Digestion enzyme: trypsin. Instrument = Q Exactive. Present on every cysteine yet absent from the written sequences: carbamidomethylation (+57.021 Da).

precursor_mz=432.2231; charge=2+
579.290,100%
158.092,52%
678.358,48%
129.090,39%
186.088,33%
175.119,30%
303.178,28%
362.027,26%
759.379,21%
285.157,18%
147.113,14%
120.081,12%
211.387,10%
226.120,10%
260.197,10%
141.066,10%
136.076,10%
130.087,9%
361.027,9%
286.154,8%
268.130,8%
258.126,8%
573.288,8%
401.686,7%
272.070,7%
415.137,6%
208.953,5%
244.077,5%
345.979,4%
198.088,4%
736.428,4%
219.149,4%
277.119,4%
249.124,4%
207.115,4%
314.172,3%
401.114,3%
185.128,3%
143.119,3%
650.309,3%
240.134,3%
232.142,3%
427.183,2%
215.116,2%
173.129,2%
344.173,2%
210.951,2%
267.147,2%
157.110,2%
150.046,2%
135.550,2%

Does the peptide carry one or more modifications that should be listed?
None to report.

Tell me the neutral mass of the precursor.
The calculation (m/z − 1.00728) × 2 returns 862.432 Da.

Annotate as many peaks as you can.
579.290 is y5 | 158.092 is a2 | 678.358 is y6 | 186.088 is b2 | 175.119 is y1 | 303.178 is y3 | 285.157 is b3 | 120.081 is Imm-F | 286.154 is y3-NH3 | 268.130 is b3-NH3 | 277.119 is internal FE | 249.124 is internal FE-CO | 232.142 is y2 | 215.116 is y2-NH3 | 267.147 is b3-H2O | 157.110 is y1-H2O

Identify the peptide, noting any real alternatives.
{"NAVFEAGR": "99%"}

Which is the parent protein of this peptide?
Uncharacterized protein (BruAb1_1798, Q57B70), residues 858 to 865.

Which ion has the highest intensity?
What appears at m/z 579.290 is y5, namely the last 5 residues (FEAGR), charge 1+.